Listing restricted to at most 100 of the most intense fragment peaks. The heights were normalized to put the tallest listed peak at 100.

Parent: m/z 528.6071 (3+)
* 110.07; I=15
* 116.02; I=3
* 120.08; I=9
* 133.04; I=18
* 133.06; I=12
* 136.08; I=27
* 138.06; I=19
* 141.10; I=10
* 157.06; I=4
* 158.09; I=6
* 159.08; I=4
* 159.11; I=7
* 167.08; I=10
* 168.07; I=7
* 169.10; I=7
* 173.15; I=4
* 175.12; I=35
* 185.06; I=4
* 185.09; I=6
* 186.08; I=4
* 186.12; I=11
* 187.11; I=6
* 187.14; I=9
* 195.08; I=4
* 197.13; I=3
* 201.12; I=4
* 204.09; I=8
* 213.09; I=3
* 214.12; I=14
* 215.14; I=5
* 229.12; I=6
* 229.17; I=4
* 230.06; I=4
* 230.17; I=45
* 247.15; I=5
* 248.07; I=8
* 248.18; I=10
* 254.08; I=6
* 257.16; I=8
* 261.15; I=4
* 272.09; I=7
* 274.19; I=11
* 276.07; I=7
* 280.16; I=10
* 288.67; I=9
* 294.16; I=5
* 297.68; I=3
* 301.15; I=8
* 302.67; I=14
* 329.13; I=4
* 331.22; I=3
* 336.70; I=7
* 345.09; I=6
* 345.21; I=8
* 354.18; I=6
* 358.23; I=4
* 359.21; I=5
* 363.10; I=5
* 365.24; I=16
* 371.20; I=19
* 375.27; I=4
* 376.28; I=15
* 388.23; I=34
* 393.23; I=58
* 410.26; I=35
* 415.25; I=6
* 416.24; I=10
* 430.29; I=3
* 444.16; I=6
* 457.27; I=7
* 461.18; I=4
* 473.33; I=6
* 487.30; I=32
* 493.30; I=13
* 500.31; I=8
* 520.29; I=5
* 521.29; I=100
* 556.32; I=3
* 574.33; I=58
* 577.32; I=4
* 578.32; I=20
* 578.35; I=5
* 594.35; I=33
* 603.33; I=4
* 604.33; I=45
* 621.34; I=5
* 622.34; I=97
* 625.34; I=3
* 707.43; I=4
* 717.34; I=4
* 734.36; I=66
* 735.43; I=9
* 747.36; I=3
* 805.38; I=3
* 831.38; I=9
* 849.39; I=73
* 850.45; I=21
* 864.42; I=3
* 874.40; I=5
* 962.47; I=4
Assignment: (tmt)-YQTLN(deam)C(cam)SVNVR
How sure: 99%
Elemental formula: C64[13C]4H111N18[15N]O22S | Monoisotopic mass: 1582.7976 Da | Cleavages seen: 10 of 10 | Neutral mass: 1582.799 Da | Order not fixed by the main ion series: none
Explained peaks:
133.04 Imm-C(cam)
136.08 Imm-Y
158.09 y1-NH3
159.11 int. SV-CO
169.10 int. SV-H2O
175.12 y1
186.12 int. VN-CO
187.11 int. SV
187.14 int. TL-CO
197.13 int. TL-H2O
201.12 int. LN(deam)-CO
214.12 int. VN
215.14 int. TL
229.12 int. LN(deam)
230.06 int. C(cam)S-H2O
230.17 whole tag
248.07 int. C(cam)S
257.16 y2-NH3
274.19 y2
276.07 int. N(deam)C(cam)
301.15 int. SVN
345.09 int. N(deam)C(cam)S-H2O
363.10 int. N(deam)C(cam)S
365.24 a1
371.20 y3-NH3
388.23 y3
393.23 b1
461.18 int. C(cam)SVN
487.30 y4
493.30 a2
521.29 b2
556.32 y5-H2O
574.33 y5
594.35 a3
604.33 b3-H2O
622.34 b3
707.43 a4
717.34 y6-NH3
734.36 y6
735.43 b4
831.38 y7-H2O
849.39 y7
850.45 b5
962.47 y8

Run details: The specimen is from Mus musculus. Recorded for this sample: strain: C57BL/6J; material: pancreatic islets.